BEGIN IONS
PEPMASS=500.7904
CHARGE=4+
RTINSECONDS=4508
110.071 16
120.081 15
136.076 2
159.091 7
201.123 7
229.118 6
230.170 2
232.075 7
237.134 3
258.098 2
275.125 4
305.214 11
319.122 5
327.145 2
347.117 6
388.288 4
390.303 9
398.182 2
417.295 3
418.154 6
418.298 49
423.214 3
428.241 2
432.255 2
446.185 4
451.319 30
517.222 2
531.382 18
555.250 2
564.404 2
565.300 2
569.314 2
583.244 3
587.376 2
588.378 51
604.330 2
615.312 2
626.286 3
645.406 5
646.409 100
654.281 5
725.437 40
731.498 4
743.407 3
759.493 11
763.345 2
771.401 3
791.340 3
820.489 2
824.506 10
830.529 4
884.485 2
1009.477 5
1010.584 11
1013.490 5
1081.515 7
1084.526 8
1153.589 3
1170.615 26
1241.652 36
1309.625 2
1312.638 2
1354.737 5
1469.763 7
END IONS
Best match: [TMTpro]-LLDIAC[Carbamidomethyl]WVHHK[TMTpro] - high, 99%
Modifications: a TMTpro tag on the N-terminus, carbamidomethylation on C6 and a TMTpro tag on K11 | Molecular formula: C80[13C]14H148N20[15N]4O21S | Monoisotopic mass: 1999.1323 Da | Cleavages seen: 10 of 10 | Source protein: Cathepsin D (Ctsd, P24268) | Protein positions: 112-122 | Protein's organism: Rattus norvegicus | Neutral mass: 1999.132 Da | Residues the ladder does not order: none
Marked peaks: imm(H) = 110.07 | imm(W) = 159.09 | LD-CO internal = 201.12 | LD internal = 229.12 | AC[Carbamidomethyl] internal = 232.08 | VH internal = 237.13 | HH internal = 275.13 | intact tag = 305.21 | C[Carbamidomethyl]W-CO internal = 319.12 | C[Carbamidomethyl]W internal = 347.12 | a1 = 390.30 | AC[Carbamidomethyl]W internal = 418.15 | b1 = 418.30 | WVH internal = 423.21 | C[Carbamidomethyl]WV internal = 446.19 | y1 = 451.32 | AC[Carbamidomethyl]WV internal = 517.22 | b2 = 531.38 | C[Carbamidomethyl]WVH internal = 583.24 | y2 = 588.38 | b3 = 646.41 | y3 = 725.44 | a4 = 731.50 | b4 = 759.49 | y4 = 824.51 | b5 = 830.53 | y5 = 1010.58 | y6-NH3 = 1153.59 | y6 = 1170.62 | y7 = 1241.65 | y8 = 1354.74 | y9 = 1469.76

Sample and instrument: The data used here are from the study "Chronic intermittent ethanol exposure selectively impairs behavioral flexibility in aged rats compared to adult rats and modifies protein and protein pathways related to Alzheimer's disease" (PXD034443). Species: Rattus norvegicus. Conditions of this sample: material: hippocampus; time: aged (70 weeks old at start); tmt mix: ethanol gavage and water gavage rats; fraction: 22. The enzyme used for digestion was trypsin. The instrument used was Q Exactive HF.